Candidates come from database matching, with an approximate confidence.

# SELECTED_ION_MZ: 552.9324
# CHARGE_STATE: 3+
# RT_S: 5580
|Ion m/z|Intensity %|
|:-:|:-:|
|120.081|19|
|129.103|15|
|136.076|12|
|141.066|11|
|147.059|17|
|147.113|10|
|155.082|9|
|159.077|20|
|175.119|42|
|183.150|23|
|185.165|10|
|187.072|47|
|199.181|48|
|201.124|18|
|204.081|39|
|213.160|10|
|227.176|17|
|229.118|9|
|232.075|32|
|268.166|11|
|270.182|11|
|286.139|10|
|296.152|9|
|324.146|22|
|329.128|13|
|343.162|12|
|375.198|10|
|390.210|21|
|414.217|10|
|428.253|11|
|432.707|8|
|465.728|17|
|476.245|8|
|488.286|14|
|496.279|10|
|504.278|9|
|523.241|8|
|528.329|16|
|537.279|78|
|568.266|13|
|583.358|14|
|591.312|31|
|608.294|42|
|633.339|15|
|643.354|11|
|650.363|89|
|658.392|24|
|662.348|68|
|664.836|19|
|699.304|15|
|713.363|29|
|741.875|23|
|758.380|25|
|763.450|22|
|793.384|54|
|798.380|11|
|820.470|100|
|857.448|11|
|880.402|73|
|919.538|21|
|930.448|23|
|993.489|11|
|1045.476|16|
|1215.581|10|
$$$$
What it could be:
1) [+43.0058]-MGPLGLDHMASSIER	0.99
PTMs: carbamylation on the N-terminus | Molecular formula: C68H113N21O23S2 | Bonds covered: 11 of 14 | Protein: Heterogeneous nuclear ribonucleoprotein M (HNRNPM, P52272) | Species: Homo sapiens
Fragment matches: 147.059 is a1, 175.119 is y1, 204.081 is a2, 232.075 is b2, 268.166 is internal GPL, 286.139 is internal GLD, 329.128 is b3, 432.707 is b8++, 465.728 is y8++, 496.279 is internal PLGLD, 504.278 is y4, 523.241 is y9++, 591.312 is y5, 608.294 is y11++, 633.339 is internal PLGLDH, 662.348 is y6, 664.836 is y12++, 713.363 is y13++, 741.875 is y14++, 793.384 is y7, 930.448 is y8, 1045.476 is y9, 1215.581 is y11

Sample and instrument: Sample origin: Homo sapiens. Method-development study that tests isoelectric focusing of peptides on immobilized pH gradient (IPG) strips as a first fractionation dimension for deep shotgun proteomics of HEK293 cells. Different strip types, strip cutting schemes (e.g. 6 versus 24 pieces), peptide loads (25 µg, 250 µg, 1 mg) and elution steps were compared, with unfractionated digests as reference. The proteins had been digested by trypsin. The fragments were produced by HCD.